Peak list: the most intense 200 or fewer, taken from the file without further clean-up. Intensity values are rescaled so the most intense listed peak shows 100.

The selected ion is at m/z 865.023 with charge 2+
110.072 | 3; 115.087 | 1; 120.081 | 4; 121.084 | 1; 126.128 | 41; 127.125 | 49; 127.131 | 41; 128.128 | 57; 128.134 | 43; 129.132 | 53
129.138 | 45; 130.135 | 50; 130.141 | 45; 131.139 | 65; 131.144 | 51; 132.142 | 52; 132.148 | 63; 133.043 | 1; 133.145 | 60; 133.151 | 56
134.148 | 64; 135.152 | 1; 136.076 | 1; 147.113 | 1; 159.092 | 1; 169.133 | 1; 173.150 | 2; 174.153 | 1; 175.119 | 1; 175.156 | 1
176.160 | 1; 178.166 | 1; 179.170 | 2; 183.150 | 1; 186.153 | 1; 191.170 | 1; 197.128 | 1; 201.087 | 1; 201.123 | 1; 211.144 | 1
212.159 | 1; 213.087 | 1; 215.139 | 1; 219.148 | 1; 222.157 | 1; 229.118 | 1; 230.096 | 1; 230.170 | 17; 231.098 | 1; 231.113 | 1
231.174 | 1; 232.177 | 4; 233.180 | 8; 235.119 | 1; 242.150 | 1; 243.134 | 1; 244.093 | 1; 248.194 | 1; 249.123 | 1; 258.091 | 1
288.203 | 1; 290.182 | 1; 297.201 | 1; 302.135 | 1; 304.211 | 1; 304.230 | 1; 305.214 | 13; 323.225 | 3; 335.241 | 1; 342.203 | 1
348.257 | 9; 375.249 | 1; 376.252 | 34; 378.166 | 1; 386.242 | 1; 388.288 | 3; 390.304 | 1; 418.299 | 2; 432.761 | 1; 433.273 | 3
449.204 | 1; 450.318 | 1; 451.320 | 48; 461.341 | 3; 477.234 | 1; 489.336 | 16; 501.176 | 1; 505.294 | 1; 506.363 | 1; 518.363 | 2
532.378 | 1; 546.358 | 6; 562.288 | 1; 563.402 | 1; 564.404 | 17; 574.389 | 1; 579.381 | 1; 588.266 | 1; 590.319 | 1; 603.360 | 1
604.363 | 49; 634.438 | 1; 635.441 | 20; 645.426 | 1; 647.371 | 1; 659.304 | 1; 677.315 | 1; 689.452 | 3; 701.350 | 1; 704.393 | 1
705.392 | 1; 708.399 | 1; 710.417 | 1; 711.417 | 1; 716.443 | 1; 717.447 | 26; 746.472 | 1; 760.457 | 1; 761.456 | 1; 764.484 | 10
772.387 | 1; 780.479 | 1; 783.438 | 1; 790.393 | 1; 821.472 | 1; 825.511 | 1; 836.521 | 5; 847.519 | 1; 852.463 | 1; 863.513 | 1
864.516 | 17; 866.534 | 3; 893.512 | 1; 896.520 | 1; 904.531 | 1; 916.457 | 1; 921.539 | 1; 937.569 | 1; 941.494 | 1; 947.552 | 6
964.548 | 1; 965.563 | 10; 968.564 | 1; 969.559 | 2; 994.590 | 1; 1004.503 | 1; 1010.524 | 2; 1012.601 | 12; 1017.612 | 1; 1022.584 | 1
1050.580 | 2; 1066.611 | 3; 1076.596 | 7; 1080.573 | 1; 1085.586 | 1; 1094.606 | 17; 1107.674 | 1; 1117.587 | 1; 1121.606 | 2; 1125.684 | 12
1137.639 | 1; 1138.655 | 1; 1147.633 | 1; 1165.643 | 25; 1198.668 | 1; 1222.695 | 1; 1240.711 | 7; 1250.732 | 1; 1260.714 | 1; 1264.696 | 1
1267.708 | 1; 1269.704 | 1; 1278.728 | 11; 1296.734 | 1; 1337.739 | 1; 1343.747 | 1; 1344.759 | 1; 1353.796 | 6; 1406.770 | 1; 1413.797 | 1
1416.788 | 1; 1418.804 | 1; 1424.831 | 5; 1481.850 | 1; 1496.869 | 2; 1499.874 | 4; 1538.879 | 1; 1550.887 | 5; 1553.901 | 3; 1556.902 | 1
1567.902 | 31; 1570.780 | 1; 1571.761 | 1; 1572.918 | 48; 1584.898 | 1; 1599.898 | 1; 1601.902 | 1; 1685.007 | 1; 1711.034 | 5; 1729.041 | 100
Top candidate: [+304.2071]-AIDLFTEAIK[+304.2071] 0.50; alternatively [+304.2071]-ALDLFTEAIK[+304.2071] 0.50
Observed mass: 1728.031 Da
Fragment annotation for the first candidate:
451.320  y1
564.404  y2
635.441  y3
764.484  y4
433.273  y5(2+)
1012.601  y6
1125.684  y7
1240.711  y8
1353.796  y9
376.252  b1
489.336  b2
604.363  b3
717.447  b4
965.563  b6
1094.606  b7
1165.643  b8
1278.728  b9
746.472  y4-H2O
847.519  y5-H2O
994.590  y6-H2O
1107.674  y7-H2O
1222.695  y8-H2O
947.552  b6-H2O
1076.596  b7-H2O
1147.633  b8-H2O
1260.714  b9-H2O
348.257  a1
461.341  a2
689.452  a4
937.569  a6
1066.611  a7
1250.732  a9
1729.041  p
201.087  int EA
201.123  int ID-CO
213.087  int TE-H2O
229.118  int ID
231.098  int TE
231.113  int FT-H2O
249.123  int FT
302.135  int TEA
342.203  int IDL
378.166  int FTE
449.204  int FTEA
477.234  int DLFT
120.081  immonium F
305.214  tag ion
126.128  tag reporter
127.125  tag reporter
127.131  tag reporter
128.128  tag reporter
128.134  tag reporter
129.132  tag reporter
129.138  tag reporter
130.135  tag reporter
130.141  tag reporter
131.139  tag reporter
131.144  tag reporter
132.142  tag reporter
132.148  tag reporter
133.145  tag reporter
133.151  tag reporter
134.148  tag reporter
135.152  tag reporter
121.084  immonium F+i

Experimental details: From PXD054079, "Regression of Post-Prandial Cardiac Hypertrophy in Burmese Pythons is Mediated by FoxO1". The sample analysed here came from Python bivittatus. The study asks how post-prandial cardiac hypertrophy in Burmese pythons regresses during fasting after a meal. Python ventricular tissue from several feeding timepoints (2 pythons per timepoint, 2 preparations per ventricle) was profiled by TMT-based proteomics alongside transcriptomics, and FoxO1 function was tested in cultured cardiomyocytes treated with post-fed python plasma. Experimental condition: material: heart ventricle tissue; mixed: pooled feeding timepoints (TMT multiplex). Cleavage enzyme: trypsin. MS instrument: Q Exactive HF-X. Processing: isotope clusters collapsed and converted to charge 1; other peaks left as measured.